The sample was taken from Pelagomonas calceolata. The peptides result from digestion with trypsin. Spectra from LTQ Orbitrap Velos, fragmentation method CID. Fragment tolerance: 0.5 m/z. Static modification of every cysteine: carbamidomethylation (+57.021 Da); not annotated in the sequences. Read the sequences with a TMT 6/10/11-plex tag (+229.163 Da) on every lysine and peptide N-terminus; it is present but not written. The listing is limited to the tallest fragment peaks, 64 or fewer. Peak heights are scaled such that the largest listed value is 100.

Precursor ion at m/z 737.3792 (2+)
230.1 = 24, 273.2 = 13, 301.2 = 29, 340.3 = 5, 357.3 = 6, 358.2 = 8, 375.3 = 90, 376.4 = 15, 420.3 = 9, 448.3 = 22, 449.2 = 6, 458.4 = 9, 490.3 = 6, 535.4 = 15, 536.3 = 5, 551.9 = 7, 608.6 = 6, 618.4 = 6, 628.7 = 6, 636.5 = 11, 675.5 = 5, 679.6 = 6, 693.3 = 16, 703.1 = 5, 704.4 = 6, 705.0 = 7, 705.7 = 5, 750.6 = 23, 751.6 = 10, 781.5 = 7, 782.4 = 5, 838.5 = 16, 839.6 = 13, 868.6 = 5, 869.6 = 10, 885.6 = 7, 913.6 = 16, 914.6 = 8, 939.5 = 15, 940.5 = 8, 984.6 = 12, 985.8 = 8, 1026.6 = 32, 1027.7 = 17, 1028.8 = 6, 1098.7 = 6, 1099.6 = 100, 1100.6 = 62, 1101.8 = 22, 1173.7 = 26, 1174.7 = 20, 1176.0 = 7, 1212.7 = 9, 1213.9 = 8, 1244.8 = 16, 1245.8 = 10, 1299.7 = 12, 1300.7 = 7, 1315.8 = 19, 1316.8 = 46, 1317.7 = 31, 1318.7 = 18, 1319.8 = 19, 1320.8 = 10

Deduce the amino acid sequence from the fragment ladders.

The precursor is at m/z 737.3792, its charge is 2+, and its neutral mass is 1472.744 Da.

Here is the y series, read from the C-terminus and starting from water plus a proton (19.018):
y 375.3: +356.3 = a gap, left open
y 490.3: +115.0 = D
y 781.5: +291.2 = a gap (could be C(+57.02) + M, or Q + Y, in either order)
y 838.5: +57.0 = G
y 939.5: +101.0 = T
y 1026.6: +87.1 = S
y 1173.7: +147.1 = F
Step from the last y ion to MH+: 300.1 = A with the terminal +229.16

b ladder (N-terminus first), start = proton (1.007):
b1 301.2: +300.2 = A with the terminal +229.16
b2 448.3: +147.1 = F
b3 535.4: +87.1 = S
b4 636.5: +101.1 = T
b5 693.3: +56.8 = G
b6 750.6: +57.3 = G
b7 913.6: +163.0 = Y
b8 984.6: +71.0 = A
b9 1099.6: +115.0 = D
b10 1212.7: +113.1 = L/I
b11 1299.7: +87.0 = S
Interval from the last b ion to the full peptide (MH+ less H2O): 156.0 = R

The sequence assigned to this spectrum is AFSTGGYADLSR, and its computed mass is 1472.746 Da. These steps cannot tell L from I.

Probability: 0.99
Peak annotations: 273.2 (a1); 301.2 (b1); 357.3 (y3-H2O); 358.2 (y3-NH3); 375.3 (y3); 376.4 (y3 isotope); 420.3 (a2); 448.3 (b2); 449.2 (b2 isotope); 490.3 (y4); 535.4 (b3); 536.3 (b3 isotope); 608.6 (a4); 618.4 (b4-H2O); 636.5 (b4); 675.5 (b5-H2O); 693.3 (b5); 750.6 (b6); 751.6 (b6 isotope); 781.5 (y7); 838.5 (y8); 885.6 (a7); 913.6 (b7); 914.6 (b7 isotope); 939.5 (y9); 940.5 (y9 isotope); 984.6 (b8); 985.8 (b8 isotope); 1026.6 (y10); 1027.7 (y10 isotope); 1099.6 (b9); 1100.6 (b9 isotope); 1173.7 (y11); 1174.7 (y11 isotope); 1212.7 (b10); 1213.9 (b10 isotope); 1299.7 (b11); 1300.7 (b11 isotope)